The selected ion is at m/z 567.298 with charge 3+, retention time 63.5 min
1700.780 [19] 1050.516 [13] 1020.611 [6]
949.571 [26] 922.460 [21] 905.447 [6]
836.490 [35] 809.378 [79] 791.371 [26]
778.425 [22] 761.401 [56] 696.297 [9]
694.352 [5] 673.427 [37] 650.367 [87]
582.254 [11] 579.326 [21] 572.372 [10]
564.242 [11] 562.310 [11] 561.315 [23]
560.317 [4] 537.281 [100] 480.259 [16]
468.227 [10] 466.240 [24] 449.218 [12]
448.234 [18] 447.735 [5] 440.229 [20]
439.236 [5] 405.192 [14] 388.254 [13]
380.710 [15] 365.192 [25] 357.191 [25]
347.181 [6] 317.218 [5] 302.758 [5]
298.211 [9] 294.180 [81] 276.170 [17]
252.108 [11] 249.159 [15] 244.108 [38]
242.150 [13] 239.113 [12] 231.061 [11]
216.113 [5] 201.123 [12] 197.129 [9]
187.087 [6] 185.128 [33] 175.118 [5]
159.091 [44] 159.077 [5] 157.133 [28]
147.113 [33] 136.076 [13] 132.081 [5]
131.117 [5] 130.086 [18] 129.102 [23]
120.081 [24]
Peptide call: LNHTLN[Deamidated]DLQIGWFK
Certainty: secure
Monoisotopic mass: 1698.8730 Da
Explained intensity: 69%
Backbone bonds with an ion: 11 of 13
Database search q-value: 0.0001
Protein: Aconitate hydratase, mitochondrial (mAcon1, Q9VIE8)
Position in protein: 761-774
Organism: Drosophila melanogaster
Peak annotations:
imm. F: 120.081
y1-H2O: 129.102
y1-NH3: 130.086
y1: 147.113
imm. W: 159.091
internal GW-CO: 216.113
internal N[Deamidated]D: 231.061
internal HT: 239.113
internal LQ: 242.150
internal GW: 244.108
internal NH: 252.108
y2-H2O: 276.170
y2: 294.180
b3-H2O: 347.181
internal IGW: 357.191
b3: 365.192
b7^2: 405.192
b4-H2O: 448.234
b4-NH3: 449.218
b4: 466.240
y3: 480.259
y4: 537.281
b5-H2O: 561.315
b5: 579.326
y5: 650.367
b6: 694.352
y6-NH3: 761.401
y6: 778.425
b7-H2O: 791.371
b7: 809.378
b8: 922.460
b9: 1050.516

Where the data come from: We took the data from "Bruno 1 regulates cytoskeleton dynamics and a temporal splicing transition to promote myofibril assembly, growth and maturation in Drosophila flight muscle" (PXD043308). Organism of origin: Drosophila melanogaster. Sample conditions: material: flight muscle. The peptides come from proteins digested with trypsin. For these measurements the instrument was Q Exactive HF and fragmentation was done by HCD.